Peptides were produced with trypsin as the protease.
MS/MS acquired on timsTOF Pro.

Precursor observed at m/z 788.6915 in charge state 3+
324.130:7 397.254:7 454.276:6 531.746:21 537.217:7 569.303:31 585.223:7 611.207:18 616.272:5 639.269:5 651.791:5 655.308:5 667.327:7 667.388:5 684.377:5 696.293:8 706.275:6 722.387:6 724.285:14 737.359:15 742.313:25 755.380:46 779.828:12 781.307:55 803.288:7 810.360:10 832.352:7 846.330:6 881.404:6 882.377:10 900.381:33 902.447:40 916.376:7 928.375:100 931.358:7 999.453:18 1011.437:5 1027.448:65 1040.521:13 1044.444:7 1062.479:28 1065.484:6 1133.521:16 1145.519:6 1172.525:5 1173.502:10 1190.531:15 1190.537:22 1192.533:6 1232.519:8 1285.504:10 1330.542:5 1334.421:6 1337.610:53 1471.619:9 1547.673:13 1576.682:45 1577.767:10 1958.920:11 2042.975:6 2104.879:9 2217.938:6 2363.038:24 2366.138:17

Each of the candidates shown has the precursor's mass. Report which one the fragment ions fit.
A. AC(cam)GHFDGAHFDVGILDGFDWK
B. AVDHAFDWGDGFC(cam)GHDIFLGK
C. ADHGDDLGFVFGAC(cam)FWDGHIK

ADHGDDLGFVFGAC(cam)FWDGHIK (C).

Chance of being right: 0.99
Assignments:
324.13 → b3
397.25 → y3
454.28 → y4
531.75 → y8++
569.30 → y5
611.21 → b6
616.27 → b12++
651.79 → b13++
696.29 → a7
706.28 → b7-H2O
724.29 → b7
737.36 → y6-H2O
755.38 → y6
781.31 → b8
900.38 → a9
902.45 → y7
928.38 → b9
999.45 → a10
1027.45 → b10
1062.48 → y8
1133.52 → y9
1172.53 → y10-H2O
1173.50 → y10-NH3
1190.54 → y10
1337.61 → y11
2104.88 → b19
2217.94 → b20